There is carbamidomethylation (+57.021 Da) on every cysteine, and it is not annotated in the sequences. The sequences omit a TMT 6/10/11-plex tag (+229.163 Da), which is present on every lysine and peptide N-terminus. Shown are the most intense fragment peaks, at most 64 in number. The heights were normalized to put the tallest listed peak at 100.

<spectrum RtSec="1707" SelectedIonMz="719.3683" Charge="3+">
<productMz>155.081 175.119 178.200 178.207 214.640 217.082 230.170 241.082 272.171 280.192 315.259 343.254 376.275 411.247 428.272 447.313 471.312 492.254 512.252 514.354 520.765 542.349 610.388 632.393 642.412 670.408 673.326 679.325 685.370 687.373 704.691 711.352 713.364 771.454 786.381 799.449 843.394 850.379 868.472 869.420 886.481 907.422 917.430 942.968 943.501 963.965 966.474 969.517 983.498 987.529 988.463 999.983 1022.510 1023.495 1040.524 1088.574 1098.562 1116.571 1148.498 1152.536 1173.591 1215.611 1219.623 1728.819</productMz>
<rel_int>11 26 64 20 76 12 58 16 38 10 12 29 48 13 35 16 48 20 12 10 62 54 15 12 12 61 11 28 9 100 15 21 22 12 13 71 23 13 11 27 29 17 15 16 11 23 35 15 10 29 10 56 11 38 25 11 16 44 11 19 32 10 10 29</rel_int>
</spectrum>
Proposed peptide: LQAQESTEGPGTGQDRPR
Assignment confidence: very high
Theoretical neutral mass: 2155.0821 Da; Bonds covered: 12 of 17; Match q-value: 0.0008; Protein's organism: Mus musculus; Measured neutral mass: 2155.083 Da; Termini: one end was not made by the enzyme; Residues whose order the peaks leave open: P10-D15
Ions assigned: internal GP at 155.081, y1 at 175.119, y3^2 at 214.640, internal ES at 217.082, whole tag at 230.170, y2 at 272.171, a1 at 315.259, b1 at 343.254, y3-17 at 411.247, y3 at 428.272, b2 at 471.312, y9^2 at 492.254, y10-17^2 at 512.252, a3 at 514.354, y10^2 at 520.765, b3 at 542.349, a4 at 642.412, b4 at 670.408, y13^2 at 679.325, y6-17 at 711.352, parent-18^3 at 713.364, a5 at 771.454, b5 at 799.449, y16^2 at 843.394, b6-18 at 868.472, y8-17 at 869.420, b6 at 886.481, y17^2 at 907.422, b16^2 at 942.968, y9-17 at 966.474, b7-18 at 969.517, y9 at 983.498, b7 at 987.529, y10-18 at 1022.510, y10-17 at 1023.495, y10 at 1040.524, a8 at 1088.574, b8-18 at 1098.562, b8 at 1116.571, y11-17 at 1152.536, b9 at 1173.591, b15 at 1728.819

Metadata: The sample originates from Mus musculus. Protease used: trypsin. Fragmentation was carried out by HCD, with Orbitrap Fusion Lumos as the instrument.